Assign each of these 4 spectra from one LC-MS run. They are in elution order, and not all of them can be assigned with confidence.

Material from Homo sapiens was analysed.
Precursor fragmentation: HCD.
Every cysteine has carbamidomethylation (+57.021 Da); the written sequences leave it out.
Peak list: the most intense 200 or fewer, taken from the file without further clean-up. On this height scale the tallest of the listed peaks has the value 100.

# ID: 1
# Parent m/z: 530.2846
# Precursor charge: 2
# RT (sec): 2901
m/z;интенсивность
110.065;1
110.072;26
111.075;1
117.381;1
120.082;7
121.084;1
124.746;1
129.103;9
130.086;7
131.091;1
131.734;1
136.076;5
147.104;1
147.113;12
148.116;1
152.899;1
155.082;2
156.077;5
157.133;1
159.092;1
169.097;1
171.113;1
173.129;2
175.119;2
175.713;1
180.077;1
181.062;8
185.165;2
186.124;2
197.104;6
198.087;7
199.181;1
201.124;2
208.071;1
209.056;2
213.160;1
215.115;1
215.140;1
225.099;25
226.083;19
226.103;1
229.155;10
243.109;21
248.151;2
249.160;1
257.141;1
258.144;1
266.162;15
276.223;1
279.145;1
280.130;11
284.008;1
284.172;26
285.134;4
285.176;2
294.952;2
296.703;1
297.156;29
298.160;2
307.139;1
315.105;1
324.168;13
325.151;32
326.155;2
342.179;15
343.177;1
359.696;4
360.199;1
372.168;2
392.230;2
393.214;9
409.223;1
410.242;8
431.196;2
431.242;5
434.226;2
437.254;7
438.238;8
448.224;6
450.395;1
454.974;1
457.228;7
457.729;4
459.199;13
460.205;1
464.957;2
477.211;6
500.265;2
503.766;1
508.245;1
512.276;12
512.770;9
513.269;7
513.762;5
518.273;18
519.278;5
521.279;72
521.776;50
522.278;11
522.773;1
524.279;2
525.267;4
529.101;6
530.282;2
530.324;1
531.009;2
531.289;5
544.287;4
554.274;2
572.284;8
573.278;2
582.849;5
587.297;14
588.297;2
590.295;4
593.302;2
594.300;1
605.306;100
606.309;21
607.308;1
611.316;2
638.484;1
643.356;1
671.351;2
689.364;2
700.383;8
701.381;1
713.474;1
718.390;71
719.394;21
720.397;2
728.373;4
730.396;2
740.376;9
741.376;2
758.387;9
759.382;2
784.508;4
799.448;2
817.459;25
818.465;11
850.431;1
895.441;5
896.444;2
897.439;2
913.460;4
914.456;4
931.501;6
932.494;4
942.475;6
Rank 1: QNVISSFHK - near certain, 99%
Identified fragments: 110.07 is imm H | 111.08 is imm H M+1 | 120.08 is imm F | 121.08 is imm F M+1 | 129.10 is y1-H2O | 130.09 is y1-NH3 | 131.09 is y1-NH3 M+1 | 147.11 is y1 | 148.12 is y1 M+1 | 173.13 is internal IS-CO | 185.17 is internal VI-CO | 201.12 is internal IS | 213.16 is internal VI | 215.12 is a2 | 225.10 is b2-H2O | 226.08 is b2-NH3 | 226.10 is b2-H2O M+1 | 243.11 is b2 | 257.14 is internal FH-CO | 266.16 is y2-H2O | 284.17 is y2 | 285.13 is internal FH | 285.18 is y2 M+1 | 324.17 is b3-H2O | 325.15 is b3-NH3 | 326.16 is b3-NH3 M+1 | 342.18 is b3 | 359.70 is y6++ | 360.20 is y6++ M+1 | 372.17 is internal SFH | 431.24 is y3 | 437.25 is b4-H2O | 438.24 is b4-NH3 | 448.22 is b8-H2O++ | 457.23 is b8++ | 457.73 is b8++ M+1 | 459.20 is internal SSFH | 460.21 is internal SSFH M+1 | 500.27 is y4-H2O | 518.27 is y4 | 519.28 is y4 M+1 | 521.28 is parent-H2O++ | 521.78 is parent-H2O++ M+1 | 522.28 is parent-H2O++ M+2 | 524.28 is b5-H2O | 525.27 is b5-NH3 | 530.28 is parent++ | 587.30 is y5-H2O | 588.30 is y5-H2O M+1 | 605.31 is y5 | 606.31 is y5 M+1 | 607.31 is y5 M+2 | 611.32 is b6-H2O | 700.38 is y6-H2O | 701.38 is y6-H2O M+1 | 718.39 is y6 | 719.39 is y6 M+1 | 720.40 is y6 M+2 | 758.39 is b7-H2O | 799.45 is y7-H2O | 817.46 is y7 | 818.47 is y7 M+1 | 895.44 is b8-H2O | 896.44 is b8-H2O M+1 | 897.44 is b8-H2O M+2 | 913.46 is b8 | 914.46 is b8 M+1 | 931.50 is y8

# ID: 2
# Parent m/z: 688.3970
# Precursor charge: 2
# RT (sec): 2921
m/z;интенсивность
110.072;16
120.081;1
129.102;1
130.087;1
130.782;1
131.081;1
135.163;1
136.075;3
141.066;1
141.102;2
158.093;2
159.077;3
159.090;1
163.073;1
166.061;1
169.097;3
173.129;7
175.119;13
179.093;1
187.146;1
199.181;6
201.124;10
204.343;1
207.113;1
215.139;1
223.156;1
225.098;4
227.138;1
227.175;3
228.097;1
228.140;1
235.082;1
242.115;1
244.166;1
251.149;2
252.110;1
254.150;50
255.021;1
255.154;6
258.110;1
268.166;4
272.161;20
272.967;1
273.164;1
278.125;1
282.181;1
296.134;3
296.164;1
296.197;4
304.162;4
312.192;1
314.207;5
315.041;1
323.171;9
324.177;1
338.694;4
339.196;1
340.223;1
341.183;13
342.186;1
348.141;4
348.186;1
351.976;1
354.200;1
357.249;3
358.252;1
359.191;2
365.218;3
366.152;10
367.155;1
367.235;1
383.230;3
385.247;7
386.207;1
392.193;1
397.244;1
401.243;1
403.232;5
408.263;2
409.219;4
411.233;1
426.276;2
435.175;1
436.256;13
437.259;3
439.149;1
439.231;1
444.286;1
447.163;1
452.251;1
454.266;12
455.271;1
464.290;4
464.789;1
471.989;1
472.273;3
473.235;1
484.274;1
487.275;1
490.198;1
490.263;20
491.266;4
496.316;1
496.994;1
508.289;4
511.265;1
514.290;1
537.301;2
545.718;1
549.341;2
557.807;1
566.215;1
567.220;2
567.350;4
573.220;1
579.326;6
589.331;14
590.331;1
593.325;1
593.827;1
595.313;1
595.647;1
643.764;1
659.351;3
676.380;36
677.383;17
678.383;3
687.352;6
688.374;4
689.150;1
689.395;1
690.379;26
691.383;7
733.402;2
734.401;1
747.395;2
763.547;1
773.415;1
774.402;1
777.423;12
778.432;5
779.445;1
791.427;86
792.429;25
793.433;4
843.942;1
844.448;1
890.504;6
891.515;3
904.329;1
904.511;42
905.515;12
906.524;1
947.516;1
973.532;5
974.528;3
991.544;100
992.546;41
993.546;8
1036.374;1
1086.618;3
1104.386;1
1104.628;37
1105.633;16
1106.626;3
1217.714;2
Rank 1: ASILSITTVSVER - near certain, 99%
Identified fragments: 131.08 is a2 | 141.07 is b2-H2O | 158.09 is y1-NH3 | 159.08 is b2 | 173.13 is internal SI-CO | 175.12 is y1 | 187.15 is internal IT-CO | 199.18 is internal IL-CO | 201.12 is internal SI | 215.14 is internal IT | 227.18 is internal IL | 244.17 is a3 | 254.15 is b3-H2O | 255.15 is b3-H2O M+1 | 272.16 is b3 | 273.16 is b3 M+1 | 296.20 is internal SIL-H2O | 304.16 is y2 | 314.21 is internal SIL | 357.25 is a4 | 358.25 is a4 M+1 | 367.24 is b4-H2O | 385.25 is b4 | 386.21 is y3-NH3 | 401.24 is internal SILS | 403.23 is y3 | 444.29 is a5 | 454.27 is b5-H2O | 455.27 is b5-H2O M+1 | 472.27 is b5 | 473.24 is y4-NH3 | 487.28 is y9-H2O++ | 490.26 is y4 | 491.27 is y4 M+1 | 567.35 is b6-H2O | 589.33 is y5 | 590.33 is y5 M+1 | 690.38 is y6 | 691.38 is y6 M+1 | 773.42 is y7-H2O | 774.40 is y7-NH3 | 791.43 is y7 | 792.43 is y7 M+1 | 793.43 is y7 M+2 | 904.51 is y8 | 905.52 is y8 M+1 | 906.52 is y8 M+2 | 973.53 is y9-H2O | 974.53 is y9-H2O M+1 | 991.54 is y9 | 992.55 is y9 M+1 | 993.55 is y9 M+2 | 1086.62 is y10-H2O | 1104.63 is y10 | 1105.63 is y10 M+1 | 1217.71 is y11

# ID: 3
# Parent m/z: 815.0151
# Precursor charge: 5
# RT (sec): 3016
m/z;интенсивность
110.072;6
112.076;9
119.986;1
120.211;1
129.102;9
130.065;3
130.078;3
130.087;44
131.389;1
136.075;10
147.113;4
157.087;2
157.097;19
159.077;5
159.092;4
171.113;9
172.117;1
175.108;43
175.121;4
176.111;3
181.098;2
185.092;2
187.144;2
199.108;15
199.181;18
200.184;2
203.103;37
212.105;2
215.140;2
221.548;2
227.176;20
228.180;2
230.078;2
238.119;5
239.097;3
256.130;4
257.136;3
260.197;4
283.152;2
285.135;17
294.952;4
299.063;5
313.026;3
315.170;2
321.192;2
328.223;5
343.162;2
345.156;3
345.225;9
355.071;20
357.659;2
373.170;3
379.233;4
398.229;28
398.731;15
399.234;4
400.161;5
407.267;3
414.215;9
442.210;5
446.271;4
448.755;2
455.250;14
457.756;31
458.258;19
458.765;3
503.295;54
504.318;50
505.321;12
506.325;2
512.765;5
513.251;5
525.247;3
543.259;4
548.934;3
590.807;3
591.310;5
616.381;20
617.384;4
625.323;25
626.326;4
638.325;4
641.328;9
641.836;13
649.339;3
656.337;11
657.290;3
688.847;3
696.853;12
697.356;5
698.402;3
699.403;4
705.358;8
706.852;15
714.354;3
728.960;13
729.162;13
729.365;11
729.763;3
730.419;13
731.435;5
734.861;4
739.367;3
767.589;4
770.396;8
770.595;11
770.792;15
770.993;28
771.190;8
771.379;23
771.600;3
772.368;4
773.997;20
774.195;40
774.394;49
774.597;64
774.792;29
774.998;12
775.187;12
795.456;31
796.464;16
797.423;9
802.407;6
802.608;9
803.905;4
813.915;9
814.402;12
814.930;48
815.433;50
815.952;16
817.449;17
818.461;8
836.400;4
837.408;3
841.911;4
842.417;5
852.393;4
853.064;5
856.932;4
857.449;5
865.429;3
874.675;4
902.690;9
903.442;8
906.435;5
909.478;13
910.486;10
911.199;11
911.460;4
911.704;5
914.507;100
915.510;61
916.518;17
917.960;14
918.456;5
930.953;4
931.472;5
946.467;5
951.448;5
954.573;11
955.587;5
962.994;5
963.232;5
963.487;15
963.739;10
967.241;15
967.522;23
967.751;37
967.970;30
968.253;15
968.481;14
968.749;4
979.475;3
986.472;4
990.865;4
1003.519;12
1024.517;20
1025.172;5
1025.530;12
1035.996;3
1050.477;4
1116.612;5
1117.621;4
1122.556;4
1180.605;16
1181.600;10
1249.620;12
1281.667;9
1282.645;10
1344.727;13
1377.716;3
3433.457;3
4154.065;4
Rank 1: [Acetyl]-QIETLFKSKDYEFMWNPHLGYILTCPSNLGTGLR - toss-up, 60%
Identified fragments: 110.07 is imm H | 136.08 is imm Y | 159.09 is imm W | 175.12 is y1 | 328.22 is internal ILT | 345.23 is y3 | 446.27 is y4 | 448.76 is y9-H2O++ | 457.76 is y9++ | 458.26 is y9++ M+1 | 503.30 is y5 | 616.38 is y6 | 617.38 is y6 M+1 | 730.42 is y7 | 774.39 is b6 | 802.41 is y15-H2O++ | 817.45 is y8 | 836.40 is b20+++ | 914.51 is y9 | 915.51 is y9 M+1 | 916.52 is y9 M+2 | 986.47 is b15-NH3++ | 1377.72 is b11-H2O

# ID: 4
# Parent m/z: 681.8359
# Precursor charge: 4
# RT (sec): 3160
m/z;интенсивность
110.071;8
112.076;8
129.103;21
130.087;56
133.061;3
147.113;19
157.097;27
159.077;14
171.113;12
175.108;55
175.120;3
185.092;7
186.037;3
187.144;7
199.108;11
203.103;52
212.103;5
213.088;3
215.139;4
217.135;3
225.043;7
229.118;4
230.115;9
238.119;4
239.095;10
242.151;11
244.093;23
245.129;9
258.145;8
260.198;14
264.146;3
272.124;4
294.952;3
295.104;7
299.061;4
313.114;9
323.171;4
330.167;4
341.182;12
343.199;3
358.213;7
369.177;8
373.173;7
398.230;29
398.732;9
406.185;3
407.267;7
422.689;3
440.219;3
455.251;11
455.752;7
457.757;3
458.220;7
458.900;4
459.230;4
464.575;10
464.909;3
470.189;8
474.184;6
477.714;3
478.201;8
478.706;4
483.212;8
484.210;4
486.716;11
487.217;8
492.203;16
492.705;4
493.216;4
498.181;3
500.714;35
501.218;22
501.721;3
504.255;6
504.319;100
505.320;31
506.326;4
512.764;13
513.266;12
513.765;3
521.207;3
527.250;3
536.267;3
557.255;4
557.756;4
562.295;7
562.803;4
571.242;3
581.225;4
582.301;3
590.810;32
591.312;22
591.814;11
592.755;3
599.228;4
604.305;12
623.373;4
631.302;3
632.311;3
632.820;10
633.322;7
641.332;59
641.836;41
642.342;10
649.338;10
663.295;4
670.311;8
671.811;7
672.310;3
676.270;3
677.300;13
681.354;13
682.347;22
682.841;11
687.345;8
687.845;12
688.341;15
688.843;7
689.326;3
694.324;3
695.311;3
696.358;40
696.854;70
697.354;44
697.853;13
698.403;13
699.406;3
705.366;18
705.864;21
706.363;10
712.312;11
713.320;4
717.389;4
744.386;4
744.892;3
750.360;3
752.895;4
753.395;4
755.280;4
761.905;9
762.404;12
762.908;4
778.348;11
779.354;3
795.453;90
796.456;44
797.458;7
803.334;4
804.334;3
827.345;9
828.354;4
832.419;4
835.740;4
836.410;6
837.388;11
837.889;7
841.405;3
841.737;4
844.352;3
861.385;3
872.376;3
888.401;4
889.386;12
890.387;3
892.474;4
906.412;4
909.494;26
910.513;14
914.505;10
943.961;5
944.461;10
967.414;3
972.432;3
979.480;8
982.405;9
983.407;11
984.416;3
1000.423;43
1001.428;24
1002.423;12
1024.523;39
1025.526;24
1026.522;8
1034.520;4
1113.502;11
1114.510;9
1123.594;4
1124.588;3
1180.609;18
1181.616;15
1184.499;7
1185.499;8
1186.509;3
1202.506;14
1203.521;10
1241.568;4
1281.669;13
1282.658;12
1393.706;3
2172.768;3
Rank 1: [Acetyl]-TPTGWTLDQCIQTGVDNPGHPFIK - near certain, 99%
Identified fragments: 110.07 is imm H | 129.10 is y1-H2O | 130.09 is y1-NH3 | 147.11 is y1 | 157.10 is internal GV | 159.08 is internal TG | 171.11 is internal PT-CO | 187.14 is internal TL-CO | 199.11 is internal PT | 212.10 is internal NP | 215.14 is internal TL | 217.14 is internal PF-CO | 229.12 is internal LD | 230.12 is internal QT | 242.15 is internal IQ | 244.09 is internal DQ | 245.13 is internal PF | 258.15 is internal TGV | 260.20 is y2 | 272.12 is internal GVD | 330.17 is internal TLD | 343.20 is internal IQT | 358.21 is internal PFI | 373.17 is internal TGVD | 398.23 is y7++ | 398.73 is y7++ M+1 | 406.19 is internal NPGH | 407.27 is y3 | 455.25 is y8++ | 455.75 is y8++ M+1 | 504.26 is y9-NH3++ | 504.32 is y4 | 505.32 is y4 M+1 | 506.33 is y4 M+2 | 512.76 is y9++ | 513.27 is y9++ M+1 | 513.77 is y9++ M+2 | 562.30 is y10++ | 582.30 is y11-NH3++ | 590.81 is y11++ | 591.31 is y11++ M+1 | 591.81 is y11++ M+2 | 604.31 is y16+++ | 632.82 is y12-NH3++ | 633.32 is y12-NH3++ M+1 | 641.33 is y12++ | 641.84 is y12++ M+1 | 642.34 is y12++ M+2 | 696.36 is y13-H2O++ | 696.85 is y13-NH3++ | 697.35 is y13-NH3++ M+1 | 697.85 is y13-NH3++ M+2 | 698.40 is y6 | 699.41 is y6 M+1 | 705.37 is y13++ | 705.86 is y13++ M+1 | 706.36 is y13++ M+2 | 752.90 is y14-H2O++ | 753.40 is y14-H2O++ M+1 | 761.91 is y14++ | 762.40 is y14++ M+1 | 762.91 is y14++ M+2 | 795.45 is y7 | 796.46 is y7 M+1 | 797.46 is y7 M+2 | 892.47 is y8-NH3 | 909.49 is y8 | 1024.52 is y9 | 1025.53 is y9 M+1 | 1026.52 is y9 M+2 | 1123.59 is y10 | 1124.59 is y10 M+1 | 1180.61 is y11 | 1181.62 is y11 M+1 | 1184.50 is b10-H2O | 1185.50 is b10-NH3 | 1186.51 is b10-NH3 M+1 | 1202.51 is b10 | 1281.67 is y12